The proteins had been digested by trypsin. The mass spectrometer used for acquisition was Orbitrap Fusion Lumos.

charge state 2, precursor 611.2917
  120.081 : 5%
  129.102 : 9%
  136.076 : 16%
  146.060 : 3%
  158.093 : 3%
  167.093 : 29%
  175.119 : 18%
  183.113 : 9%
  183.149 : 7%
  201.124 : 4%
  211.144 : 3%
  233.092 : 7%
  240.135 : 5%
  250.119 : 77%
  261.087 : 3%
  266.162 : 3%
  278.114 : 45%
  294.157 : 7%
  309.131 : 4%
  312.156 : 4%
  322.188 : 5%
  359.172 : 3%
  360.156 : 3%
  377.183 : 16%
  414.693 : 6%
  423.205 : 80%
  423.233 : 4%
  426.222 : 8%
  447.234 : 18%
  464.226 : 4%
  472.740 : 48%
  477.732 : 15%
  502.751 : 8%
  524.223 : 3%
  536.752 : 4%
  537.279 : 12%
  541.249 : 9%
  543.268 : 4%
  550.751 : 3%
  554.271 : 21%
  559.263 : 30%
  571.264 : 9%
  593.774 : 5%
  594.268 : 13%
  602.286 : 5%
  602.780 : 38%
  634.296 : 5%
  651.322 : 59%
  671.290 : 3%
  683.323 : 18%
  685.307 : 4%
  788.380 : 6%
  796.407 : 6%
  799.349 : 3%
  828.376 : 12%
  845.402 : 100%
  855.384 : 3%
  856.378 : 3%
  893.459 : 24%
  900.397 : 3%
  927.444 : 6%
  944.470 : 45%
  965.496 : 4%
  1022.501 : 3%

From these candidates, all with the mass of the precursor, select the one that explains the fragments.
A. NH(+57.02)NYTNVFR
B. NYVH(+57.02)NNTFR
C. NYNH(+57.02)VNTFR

Select B (NYVH(+57.02)NNTFR). Count of matched b and y ions: 5 for A, 16 for B and 11 for C.

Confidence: probable, 90%
Assigned peaks:
845.40 y_6
423.21 y_6^2+
250.12 a_2
651.32 y_5
472.74 y_7^2+
278.11 b_2
944.47 y_7
602.78 parent-NH3^2+
554.27 y_8^2+
175.12 y_1
136.08 Y immonium
377.18 b_3
537.28 y_4
828.38 y_6-NH3
571.26 b_4
294.16 VH(+57.02) internal
414.69 y_6-NH3^2+
927.44 y_7-NH3
322.19 y_2
634.30 y_5-NH3
602.29 parent-H2O^2+
120.08 F immonium
543.27 a_4
423.23 y_3
685.31 b_5
464.23 y_7-NH3^2+
309.13 H(+57.02)N internal
158.09 y_1-NH3
261.09 b_2-NH3
359.17 b_3-H2O
900.40 b_7
799.35 b_6
360.16 b_3-NH3
524.22 H(+57.02)NNT internal
266.16 VH(+57.02)-CO internal